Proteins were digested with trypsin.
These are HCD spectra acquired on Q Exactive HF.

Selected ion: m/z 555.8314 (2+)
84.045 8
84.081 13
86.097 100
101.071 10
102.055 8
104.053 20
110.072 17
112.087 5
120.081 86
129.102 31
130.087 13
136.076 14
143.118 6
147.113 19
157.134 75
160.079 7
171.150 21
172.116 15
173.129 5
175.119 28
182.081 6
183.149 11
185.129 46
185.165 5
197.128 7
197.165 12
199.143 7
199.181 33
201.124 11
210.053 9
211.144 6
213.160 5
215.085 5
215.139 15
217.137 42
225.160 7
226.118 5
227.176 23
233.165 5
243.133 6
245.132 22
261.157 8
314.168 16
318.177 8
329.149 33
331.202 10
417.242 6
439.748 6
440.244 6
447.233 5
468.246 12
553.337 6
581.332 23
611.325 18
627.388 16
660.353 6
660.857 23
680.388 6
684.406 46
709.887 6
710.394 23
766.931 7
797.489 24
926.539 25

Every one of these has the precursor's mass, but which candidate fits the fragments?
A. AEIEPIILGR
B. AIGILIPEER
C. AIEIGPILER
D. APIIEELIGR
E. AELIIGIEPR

C, peptide AIEIGPILER.

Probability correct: 99%
Identified fragments: 84.045 (imm(E-H2O)); 86.097 (imm(L/I)); 102.055 (imm(E)); 112.087 (imm(R-NH3)); 157.134 (a2+); 175.119 (y1+); 185.129 (b2+); 314.168 (b3+); 417.242 (y3+); 553.337 (a6+); 581.332 (b6+); 627.388 (y5+); 684.406 (y6+); 797.489 (y7+); 926.539 (y8+)